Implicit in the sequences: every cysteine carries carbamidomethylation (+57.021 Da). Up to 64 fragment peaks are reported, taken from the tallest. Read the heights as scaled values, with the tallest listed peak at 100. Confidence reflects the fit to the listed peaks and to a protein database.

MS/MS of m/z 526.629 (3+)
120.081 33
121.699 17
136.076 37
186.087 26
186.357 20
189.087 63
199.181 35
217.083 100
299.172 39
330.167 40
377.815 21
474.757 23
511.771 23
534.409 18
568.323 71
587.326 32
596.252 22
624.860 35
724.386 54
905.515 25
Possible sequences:
1) SELIIGQLHNIQGR - 90%
Matched intensity: 66% | Backbone bonds with an ion: 5 of 13 | Order not fixed by the main ion series: S1-E2, I5-L8, N10-R14
Fragment assignments:
mz,ion
587.326,y5
724.386,y6 +H
568.323,y10++
624.860,y11++ +I
217.083,b2 +SE
330.167,b3 +L
474.757,y8-NH3++
189.087,a2
186.087,internal GQ
299.172,internal IGQ

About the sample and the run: The study's record names Escherichia coli and Saccharomyces cerevisiae. Digestion: trypsin. Acquisition details: instrument Orbitrap Exploris 480, fragmentation HCD.